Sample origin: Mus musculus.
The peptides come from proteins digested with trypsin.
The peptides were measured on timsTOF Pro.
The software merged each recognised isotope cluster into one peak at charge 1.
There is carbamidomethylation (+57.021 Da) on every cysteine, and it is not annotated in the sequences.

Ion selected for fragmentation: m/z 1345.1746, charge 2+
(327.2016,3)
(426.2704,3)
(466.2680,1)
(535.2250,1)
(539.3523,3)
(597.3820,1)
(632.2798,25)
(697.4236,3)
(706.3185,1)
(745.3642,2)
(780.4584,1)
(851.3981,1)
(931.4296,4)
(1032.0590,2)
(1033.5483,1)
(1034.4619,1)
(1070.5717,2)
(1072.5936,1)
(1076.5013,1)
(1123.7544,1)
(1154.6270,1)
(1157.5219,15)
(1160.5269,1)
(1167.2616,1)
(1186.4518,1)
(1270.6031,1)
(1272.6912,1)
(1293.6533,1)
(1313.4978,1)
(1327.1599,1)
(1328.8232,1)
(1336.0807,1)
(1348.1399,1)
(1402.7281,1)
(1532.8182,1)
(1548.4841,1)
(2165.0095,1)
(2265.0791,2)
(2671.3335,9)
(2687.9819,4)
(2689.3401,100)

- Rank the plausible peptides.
  NVLVIGTTGSQTTFLPEGELPECAR, probability 99%

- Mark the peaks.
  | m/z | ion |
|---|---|
| 327.2016 | b3 |
| 426.2704 | b4 |
| 535.2250 | y4 |
| 539.3523 | b5 |
| 632.2798 | y5 |
| 697.4236 | b7 |
| 745.3642 | y6 |
| 780.4584 | b8-H2O |
| 931.4296 | y8 |
| 1070.5717 | b11 |
| 1157.5219 | y10 |
| 1270.6031 | y11 |
| 1272.6912 | b13 |
| 1402.7281 | b14-NH3 |
| 1532.8182 | b15 |
| 2689.3401 | precursor |

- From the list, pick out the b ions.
  b3, b4, b5, b7, b11, b13 and b15.

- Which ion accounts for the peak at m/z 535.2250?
  m/z 535.2250 = y4; the last 4 residues (ECAR), charge 1+.

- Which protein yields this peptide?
  Protein DDI1 homolog 2 (Ddi2, A2ADY9), residues 339 to 363.